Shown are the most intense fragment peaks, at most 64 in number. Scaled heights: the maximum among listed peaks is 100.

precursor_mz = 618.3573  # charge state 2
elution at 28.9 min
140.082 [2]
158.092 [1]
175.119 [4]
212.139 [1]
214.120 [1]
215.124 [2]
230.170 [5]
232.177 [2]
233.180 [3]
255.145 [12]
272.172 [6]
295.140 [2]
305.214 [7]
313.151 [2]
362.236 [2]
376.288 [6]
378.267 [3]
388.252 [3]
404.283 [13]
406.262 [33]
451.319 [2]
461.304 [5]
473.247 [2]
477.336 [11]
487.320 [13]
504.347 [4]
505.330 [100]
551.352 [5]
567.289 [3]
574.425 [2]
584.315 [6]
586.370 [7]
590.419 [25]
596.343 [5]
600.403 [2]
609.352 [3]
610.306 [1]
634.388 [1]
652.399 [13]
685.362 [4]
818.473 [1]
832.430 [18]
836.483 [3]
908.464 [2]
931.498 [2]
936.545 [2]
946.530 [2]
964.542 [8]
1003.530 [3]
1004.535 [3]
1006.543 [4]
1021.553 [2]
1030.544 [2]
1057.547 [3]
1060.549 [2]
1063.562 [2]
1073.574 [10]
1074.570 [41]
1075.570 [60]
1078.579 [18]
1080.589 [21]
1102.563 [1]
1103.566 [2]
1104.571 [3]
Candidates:
1) [+304.2071]-VFTPSQPR (very strong, 99%)
Mods: a TMTpro tag on the N-terminus
Formula: C50[13C]7H91N13[15N]2O15
Calculated mass: 1234.6995 Da
Explained intensity: 23%
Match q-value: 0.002
Organism: Mus musculus
Measured neutral mass: 1234.700 Da
Residues the ladder does not order: P4-S5
Identified fragments:
140.082 [2] ?
158.092 [1] y1-NH3+
175.119 [4] y1+
212.139 [1] ?
214.120 [1] ?
215.124 [2] ?
230.170 [5] ?
232.177 [2] ?
233.180 [3] ?
255.145 [12] y2-NH3+
272.172 [6] y2+
295.140 [2] internal PSQ-H2O
305.214 [7] tag ion
313.151 [2] internal PSQ
362.236 [2] ?
376.288 [6] a1+
378.267 [3] ?
388.252 [3] ?
404.283 [13] b1+
406.262 [33] ?
451.319 [2] ?
461.304 [5] ?
473.247 [2] ?
477.336 [11] ?
487.320 [13] ?
504.347 [4] ?
505.330 [100] ?
551.352 [5] b2+
567.289 [3] y5-NH3+
574.425 [2] ?
584.315 [6] y5+
586.370 [7] ?
590.419 [25] ?
596.343 [5] ?
600.403 [2] ?
609.352 [3] parent-H2O++
610.306 [1] ?
634.388 [1] b3-H2O+
652.399 [13] b3+
685.362 [4] y6+
818.473 [1] b5-H2O+
832.430 [18] y7+
836.483 [3] b5+
908.464 [2] ?
931.498 [2] ?
936.545 [2] a6+
946.530 [2] b6-H2O+
964.542 [8] b6+
1003.530 [3] ?
1004.535 [3] ?
1006.543 [4] ?
1021.553 [2] ?
1030.544 [2] ?
1057.547 [3] ?
1060.549 [2] ?
1063.562 [2] ?
1073.574 [10] ?
1074.570 [41] ?
1075.570 [60] ?
1078.579 [18] ?
1080.589 [21] ?
1102.563 [1] ?
1103.566 [2] ?
1104.571 [3] ?

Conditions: Taxonomy: Mus musculus. Experimental condition: extract: streptavidin-enriched biotinylated proteins; fraction: fraction 9. Digestion protease: trypsin. The technique used to fragment the peptides was HCD.